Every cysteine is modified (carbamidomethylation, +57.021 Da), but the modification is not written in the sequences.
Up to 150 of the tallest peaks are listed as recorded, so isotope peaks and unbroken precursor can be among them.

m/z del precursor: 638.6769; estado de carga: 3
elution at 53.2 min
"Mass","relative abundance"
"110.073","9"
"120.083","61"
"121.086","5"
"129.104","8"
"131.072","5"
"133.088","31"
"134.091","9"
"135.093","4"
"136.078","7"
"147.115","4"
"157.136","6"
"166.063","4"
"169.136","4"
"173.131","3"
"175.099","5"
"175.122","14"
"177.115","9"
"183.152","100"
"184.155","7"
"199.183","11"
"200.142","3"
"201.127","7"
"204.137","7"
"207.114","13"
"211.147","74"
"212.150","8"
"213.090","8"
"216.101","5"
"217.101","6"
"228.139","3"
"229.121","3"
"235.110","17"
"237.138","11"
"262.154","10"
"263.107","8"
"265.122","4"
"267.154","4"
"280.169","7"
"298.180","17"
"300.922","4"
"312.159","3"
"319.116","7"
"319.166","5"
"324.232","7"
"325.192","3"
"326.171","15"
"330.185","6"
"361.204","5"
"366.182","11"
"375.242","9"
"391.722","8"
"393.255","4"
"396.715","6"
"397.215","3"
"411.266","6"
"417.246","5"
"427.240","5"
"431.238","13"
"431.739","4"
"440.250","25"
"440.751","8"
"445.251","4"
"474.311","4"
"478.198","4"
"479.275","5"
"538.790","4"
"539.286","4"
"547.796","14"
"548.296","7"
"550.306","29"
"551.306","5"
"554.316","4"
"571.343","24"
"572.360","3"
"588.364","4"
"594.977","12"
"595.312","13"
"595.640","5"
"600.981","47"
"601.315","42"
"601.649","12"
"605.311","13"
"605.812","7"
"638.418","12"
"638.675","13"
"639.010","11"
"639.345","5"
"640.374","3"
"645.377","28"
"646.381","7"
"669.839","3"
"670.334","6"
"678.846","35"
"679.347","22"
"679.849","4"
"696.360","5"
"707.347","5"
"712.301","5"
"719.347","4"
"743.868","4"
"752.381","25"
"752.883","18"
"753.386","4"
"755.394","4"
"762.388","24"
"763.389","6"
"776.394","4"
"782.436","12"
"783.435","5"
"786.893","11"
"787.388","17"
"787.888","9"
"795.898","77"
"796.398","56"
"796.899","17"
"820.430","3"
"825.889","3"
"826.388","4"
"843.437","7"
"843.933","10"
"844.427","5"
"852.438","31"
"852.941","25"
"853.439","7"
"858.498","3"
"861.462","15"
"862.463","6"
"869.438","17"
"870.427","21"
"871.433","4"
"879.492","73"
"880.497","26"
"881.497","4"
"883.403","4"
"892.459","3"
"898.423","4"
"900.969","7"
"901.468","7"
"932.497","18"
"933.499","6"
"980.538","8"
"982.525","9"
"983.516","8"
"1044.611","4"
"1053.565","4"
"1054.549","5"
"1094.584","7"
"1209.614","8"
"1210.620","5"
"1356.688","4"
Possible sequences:
  LPLSFFDNTPHGNVISR (confident)
Elemental formula: C87H132N24O25
Monoisotopic mass: 1912.9795 Da
Intensity explained: 69%
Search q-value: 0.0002
Observed mass: 1913.009 Da
Fragment matches: 110.07 imm. H, 120.08 imm. F, 121.09 imm. F isotope, 173.13 internal LS-CO, 175.12 y1, 183.15 a2, 184.16 a2 isotope, 201.13 internal LS, 207.11 internal SF-CO, 211.15 b2, 212.15 b2 isotope, 216.10 internal NT, 217.10 internal SF-H2O, 235.11 internal SF, 262.15 y2, 263.11 internal FD, 280.17 internal PLS-H2O, 298.18 internal PLS, 324.23 b3, 375.24 y3, 391.72 y7++, 393.26 b4-H2O, 411.27 b4, 440.25 y8++, 440.75 y8++ isotope, 445.25 internal PLSF, 474.31 y4, 478.20 internal FDNT, 538.79 y10-H2O++, 547.80 y10++, 548.30 y10++ isotope, 600.98 y16+++, 601.32 y16+++ isotope, 601.65 y16+++ 2nd isotope, 605.31 y11++, 605.81 y11++ isotope, 638.68 prec+++, 639.01 prec+++ isotope, 639.35 prec+++ 2nd isotope, 645.38 y6, 646.38 y6 isotope, 669.84 y12-H2O++, 670.33 y12-NH3++, 678.85 y12++, 679.35 y12++ isotope, 679.85 y12++ 2nd isotope, 707.35 internal PLSFFD, 743.87 y13-NH3++, 752.38 y13++, 752.88 y13++ isotope, 753.39 y13++ 2nd isotope, 782.44 y7, 783.44 y7 isotope, 786.89 y14-H2O++, 787.39 y14-NH3++, 787.89 y14-NH3++ isotope, 795.90 y14++, 796.40 y14++ isotope, 796.90 y14++ 2nd isotope, 820.43 b7, 843.44 y15-H2O++, 843.93 y15-NH3++, 844.43 y15-NH3++ isotope, 852.44 y15++, 852.94 y15++ isotope, 853.44 y15++ 2nd isotope, 879.49 y8, 880.50 y8 isotope, 881.50 y8 2nd isotope, 892.46 y16-NH3++, 900.97 y16++, 901.47 y16++ isotope, 980.54 y9, 1094.58 y10, 1209.61 y11, 1210.62 y11 isotope, 1356.69 y12

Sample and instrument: Recorded for this sample: material: bacterial cells; medium: meat simulation medium; time: exponential growth phase. Cleaved with trypsin. These are HCD spectra acquired on Q Exactive HF-X.